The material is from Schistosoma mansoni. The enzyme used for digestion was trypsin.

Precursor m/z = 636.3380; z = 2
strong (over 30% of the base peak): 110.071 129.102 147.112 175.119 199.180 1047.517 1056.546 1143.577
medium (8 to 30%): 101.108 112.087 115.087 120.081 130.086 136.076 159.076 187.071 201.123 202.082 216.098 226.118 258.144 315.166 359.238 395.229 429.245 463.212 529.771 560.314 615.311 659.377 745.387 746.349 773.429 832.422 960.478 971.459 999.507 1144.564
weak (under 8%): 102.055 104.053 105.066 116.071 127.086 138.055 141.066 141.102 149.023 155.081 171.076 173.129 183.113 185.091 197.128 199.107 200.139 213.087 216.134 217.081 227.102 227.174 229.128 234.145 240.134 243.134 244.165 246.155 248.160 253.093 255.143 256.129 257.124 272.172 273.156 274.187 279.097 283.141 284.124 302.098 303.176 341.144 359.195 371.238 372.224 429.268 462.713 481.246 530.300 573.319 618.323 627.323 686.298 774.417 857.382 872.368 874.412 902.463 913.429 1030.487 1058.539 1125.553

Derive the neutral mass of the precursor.
Computed: 1270.661 Da. Method: (m/z − 1.00728) × 2.

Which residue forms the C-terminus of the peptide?
Arginine, R.

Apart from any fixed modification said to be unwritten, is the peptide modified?
No, there is none to report.

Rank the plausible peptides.
KSGPENVSNIAR, 99%

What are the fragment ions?
a1 101.108; imm. E 102.055; imm. R-NH3 112.087; y1 175.119; b2-NH3 199.107; b2 216.134; y2-NH3 229.128; y2 246.155; b3-H2O 255.143; b3-NH3 256.129; b3 273.156; int. GPE 284.124; int. SNI 315.166; int. PEN 341.144; y3 359.238; b5-H2O 481.246; y5 560.314; parent-H2O^2 627.323; y6 659.377; y7 773.429; y8 902.463; b9 913.429; y9 999.507; y10 1056.546; y11-H2O 1125.553; y11 1143.577
Probable second peptide in the scan: ADDPQMGEGPQK, charge 2, m/z 636.78; its peaks: y1 147.112; b2 187.071; b3 302.098; y3 372.224; y4 429.245; y6 615.311; y7 746.349; y8 874.412; y9 971.459